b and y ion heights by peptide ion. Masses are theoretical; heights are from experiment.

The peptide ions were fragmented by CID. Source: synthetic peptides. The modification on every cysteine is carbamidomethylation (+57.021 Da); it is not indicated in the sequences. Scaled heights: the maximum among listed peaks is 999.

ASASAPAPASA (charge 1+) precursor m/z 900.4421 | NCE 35
345.177 320 y_4
388.183 30 b_5
485.235 10 b_6
513.267 999 y_6
556.273 180 b_7
584.304 140 y_7
653.325 20 b_8
671.336 90 y_8
724.362 140 b_9
742.373 40 y_9
811.394 639 b_10
829.405 160 y_10

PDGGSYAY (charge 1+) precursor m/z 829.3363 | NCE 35
253.118 20 y_2
270.108 100 b_3
327.130 200 b_4
414.162 180 b_5
416.182 80 y_3
503.214 20 y_4
560.235 40 y_5
577.225 340 b_6
617.257 150 y_6
648.262 999 b_7
732.284 110 y_7

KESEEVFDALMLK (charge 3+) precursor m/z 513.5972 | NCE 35
260.197 64 y_2
288.183 64 y_5^2
345.696 97 y_6^2
351.669 226 b_6^2
391.237 193 y_3
419.231 999 y_7^2
425.203 322 b_7^2
468.765 129 y_8^2
474.219 32 b_4
482.717 226 b_8^2
504.321 387 y_4
574.777 161 b_10^2
575.359 322 y_5
603.262 548 b_5
640.297 193 b_11^2
641.323 32 y_11^2
690.385 580 y_6
696.839 258 b_12^2
702.330 741 b_6
705.845 32 y_12^2
837.454 451 y_7
849.399 64 b_7

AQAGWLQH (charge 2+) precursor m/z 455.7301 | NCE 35
156.077 30 y_1
200.103 440 b_2
271.140 170 b_3
284.135 20 y_2
328.162 30 b_4
356.182 20 y_6^2
397.219 180 y_3
420.212 60 y_7^2
514.241 90 b_5
583.299 100 y_4
627.325 30 b_6
640.320 380 y_5
711.357 999 y_6
755.383 30 b_7

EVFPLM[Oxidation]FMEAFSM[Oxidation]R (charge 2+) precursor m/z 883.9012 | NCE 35
322.154 10 y_2
376.187 30 b_3
409.186 120 y_3
473.239 10 b_4
556.255 140 y_4
586.324 20 b_5
591.243 10 y_9^2
627.292 100 y_5
696.311 999 y_11^2
733.359 40 b_6
756.334 110 y_6
769.846 999 y_12^2
819.380 30 y_13^2
1011.468 40 b_8
1034.443 150 y_8
1140.510 30 b_9
1181.479 100 y_9
1211.547 60 b_10
1294.563 20 y_10
1358.616 80 b_11
1391.616 280 y_11
1538.684 10 y_12
1592.683 20 b_13

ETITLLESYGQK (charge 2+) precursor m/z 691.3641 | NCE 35
332.193 131 y_3
344.182 26 b_3
445.229 53 b_4
495.256 263 y_4
519.777 53 y_9^2
558.313 131 b_5
576.319 79 y_10^2
582.288 447 y_5
671.397 158 b_6
711.331 762 y_6
800.440 131 b_7
824.415 999 y_7
887.472 79 b_8
937.499 237 y_8
1038.547 289 y_9
1050.535 53 b_9
1151.631 53 y_10
1235.615 79 b_11

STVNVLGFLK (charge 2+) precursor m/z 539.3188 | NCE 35
189.087 151 b_2
260.197 136 y_2
288.155 45 b_3
402.198 76 b_4
407.265 151 y_3
445.279 530 y_8^2
464.287 787 y_4
495.803 45 y_9^2
501.267 333 b_5
577.371 999 y_5
614.351 212 b_6
671.372 61 b_7
676.439 288 y_6
790.482 954 y_7
818.441 106 b_8
889.551 757 y_8
931.525 121 b_9

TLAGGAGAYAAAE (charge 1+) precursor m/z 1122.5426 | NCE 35
524.235 75 y_5
528.278 25 b_7
595.272 50 y_6
599.315 75 b_8
652.294 175 y_7
723.331 150 y_8
762.378 350 b_9
780.352 100 y_9
833.415 524 b_10
837.374 350 y_10
904.452 849 b_11
908.411 425 y_11
975.489 999 b_12

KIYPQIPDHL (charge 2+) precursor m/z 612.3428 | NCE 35
242.186 74 b_2
269.161 147 y_2
384.188 32 y_3
405.250 337 b_3
410.222 84 y_7^2
481.241 841 y_4
491.753 189 y_8^2
502.302 53 b_4
546.795 715 b_9^2
548.295 21 y_9^2
594.325 347 y_5
630.361 42 b_5
722.383 32 y_6
743.445 715 b_6
819.436 999 y_7
840.498 21 b_7
955.525 158 b_8
982.499 526 y_8
1092.584 11 b_9
1095.583 231 y_9

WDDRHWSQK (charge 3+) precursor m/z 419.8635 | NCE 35
147.113 125 y_1
302.114 125 b_2
355.654 312 b_5^2
362.203 187 y_3
448.694 125 b_6^2
478.738 749 y_7^2
536.252 999 y_8^2
548.283 562 y_4
556.239 500 b_8^2
573.242 62 b_4
710.300 62 b_5

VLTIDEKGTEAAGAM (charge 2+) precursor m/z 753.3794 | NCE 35
221.095 21 y_2
278.117 82 y_3
314.207 62 b_3
349.154 124 y_4
400.232 31 b_7^2
420.191 103 y_5
427.292 31 b_4
428.742 21 b_8^2
479.266 10 b_9^2
482.724 31 y_10^2
540.237 62 y_11^2
542.318 72 b_5
543.787 31 b_10^2
549.234 93 y_6
579.306 82 b_11^2
596.779 41 y_12^2
614.825 155 b_12^2
643.335 834 b_13^2
647.303 669 y_13^2
650.281 72 y_7
671.361 350 b_6
678.854 999 b_14^2
703.845 227 y_14^2
707.303 175 y_8
799.456 124 b_7
835.398 72 y_9
856.477 82 b_8
957.525 165 b_9
964.440 124 y_10
1079.467 299 y_11
1086.568 309 b_10
1157.605 268 b_11
1192.551 103 y_12
1228.642 484 b_12
1285.663 93 b_13
1293.599 144 y_13
1356.701 51 b_14

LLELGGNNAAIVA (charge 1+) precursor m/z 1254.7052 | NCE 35
697.388 40 b_7
786.410 20 y_9
811.431 30 b_8
882.468 110 b_9
899.495 40 y_10
953.505 260 b_10
1028.537 30 y_11
1066.589 719 b_11
1165.658 999 b_12